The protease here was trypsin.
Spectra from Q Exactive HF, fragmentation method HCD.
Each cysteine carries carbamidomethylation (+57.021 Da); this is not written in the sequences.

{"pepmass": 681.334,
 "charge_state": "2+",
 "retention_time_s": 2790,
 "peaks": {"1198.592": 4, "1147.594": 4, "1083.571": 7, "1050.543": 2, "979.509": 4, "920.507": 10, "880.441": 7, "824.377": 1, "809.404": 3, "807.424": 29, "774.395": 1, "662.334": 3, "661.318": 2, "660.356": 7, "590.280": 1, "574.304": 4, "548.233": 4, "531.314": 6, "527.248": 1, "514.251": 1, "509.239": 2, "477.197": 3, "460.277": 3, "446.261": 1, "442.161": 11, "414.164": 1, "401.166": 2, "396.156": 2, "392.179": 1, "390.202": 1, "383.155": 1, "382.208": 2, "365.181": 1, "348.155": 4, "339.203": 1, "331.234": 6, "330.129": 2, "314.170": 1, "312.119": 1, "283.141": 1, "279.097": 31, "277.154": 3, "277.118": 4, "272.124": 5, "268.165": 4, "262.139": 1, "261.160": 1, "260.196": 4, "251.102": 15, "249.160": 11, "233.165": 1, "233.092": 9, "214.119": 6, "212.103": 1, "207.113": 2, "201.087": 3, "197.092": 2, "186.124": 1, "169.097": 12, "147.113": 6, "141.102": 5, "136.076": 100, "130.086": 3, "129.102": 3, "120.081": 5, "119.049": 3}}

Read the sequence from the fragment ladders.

The precursor appears at m/z 681.334 with charge 2+; its neutral mass is 1360.653 Da.

y series from the C-terminal end, starting value H2O + H+ (19.018):
y1 147.113: +128.095 = K
y2 260.196: +113.083 = L/I
y3 331.234: +71.038 = A
y4 460.277: +129.043 = E
y5 531.314: +71.037 = A
y6 660.356: +129.042 = E
y7 807.424: +147.068 = F
y8 920.507: +113.083 = L/I
y9 1083.571: +163.064 = Y
y10 1198.592: +115.021 = D
Going from the last y ion to the whole peptide (MH+): 163.07 = Y

b series (read from the N-terminus; start 1.007, a proton):
b2 279.097: +278.090 = maybe D + Y, or F + M, or M + M(+15.99); order not shown
b3 442.161: +163.064 = Y

The sequence assigned to this spectrum is YDYIFEAEALK, and its computed mass is 1360.655 Da. The ladders do not distinguish L from I.

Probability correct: 99%
Peak assignments: y1 at 147.113 | y2 at 260.196 | y3 at 331.234 | y4 at 460.277 | y5 at 531.314 | y6 at 660.356 | y7 at 807.424 | y8 at 920.507 | y9 at 1083.571 | y10 at 1198.592 | b2 at 279.097 | b3 at 442.161 | y1-H2O at 129.102 | y1-NH3 at 130.086 | a2 at 251.102 | a3 at 414.164 | internal EA at 201.087 | internal IF-CO at 233.165 | internal YI-CO at 249.160 | internal IF at 261.160 | internal AEA at 272.124 | internal FE at 277.118 | internal YI at 277.154 | internal EAE-H2O at 312.119 | internal EAL at 314.170 | internal EAE at 330.129 | internal FEA at 348.155 | internal IFE at 390.202 | internal DYI at 392.179 | internal EAEA at 401.166 | internal FEAE at 477.197 | immonium F at 120.081 | immonium Y at 136.076